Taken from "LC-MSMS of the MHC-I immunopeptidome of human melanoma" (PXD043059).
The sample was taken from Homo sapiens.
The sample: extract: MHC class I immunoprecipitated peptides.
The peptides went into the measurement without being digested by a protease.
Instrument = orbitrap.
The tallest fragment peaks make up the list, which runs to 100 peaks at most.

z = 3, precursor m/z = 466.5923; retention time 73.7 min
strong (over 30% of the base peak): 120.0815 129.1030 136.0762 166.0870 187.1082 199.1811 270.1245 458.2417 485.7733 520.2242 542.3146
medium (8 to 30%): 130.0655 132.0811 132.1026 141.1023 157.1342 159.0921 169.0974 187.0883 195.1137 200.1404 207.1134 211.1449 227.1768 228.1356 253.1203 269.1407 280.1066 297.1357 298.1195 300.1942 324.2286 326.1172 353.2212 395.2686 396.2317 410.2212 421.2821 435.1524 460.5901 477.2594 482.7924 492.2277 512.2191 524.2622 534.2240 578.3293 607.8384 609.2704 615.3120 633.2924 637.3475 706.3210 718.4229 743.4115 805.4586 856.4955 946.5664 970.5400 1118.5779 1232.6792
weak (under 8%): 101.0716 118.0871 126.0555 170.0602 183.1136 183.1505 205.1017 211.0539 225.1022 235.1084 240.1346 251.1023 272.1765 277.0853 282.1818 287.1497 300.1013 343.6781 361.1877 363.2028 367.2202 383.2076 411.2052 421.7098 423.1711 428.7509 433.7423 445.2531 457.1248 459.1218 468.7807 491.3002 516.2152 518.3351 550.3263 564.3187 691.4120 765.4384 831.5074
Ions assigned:
166.0870 y1
253.1203 y2
615.3120 y5
743.4115 y6
856.4955 y7
428.7509 y7(2+)
970.5400 y8
485.7733 y8(2+)
542.3146 y9(2+)
1232.6792 b10
235.1084 y2-H2O
363.2028 y6-H2O(2+)
477.2594 y8-NH3(2+)
297.1357 b2-H2O
298.1195 b2-NH3
410.2212 b3-H2O
411.2052 b3-NH3
524.2622 b4-H2O
637.3475 b5-H2O
765.4384 b6-H2O
482.7924 b8-H2O(2+)
564.3187 b9-H2O(2+)
607.8384 b10-H2O(2+)
101.0716 a1
287.1497 a2
460.5901 precursor-H2O(3+)
491.3002 int. KKAY
120.0815 immonium F
136.0762 immonium Y
159.0921 immonium W
Interpretation: QWINLKKAYSF
Chance of being right: 0.99
Also possible: nothing close
Modified residues: none
Calculated mass: 1396.7503 Da
Mass error: +3.4 ppm
Intensity explained: 36%
Bonds covered: 7 of 10
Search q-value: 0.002
From protein: ERI1 exoribonuclease 3 (ERI3, O43414)
Neutral mass: 1396.755 Da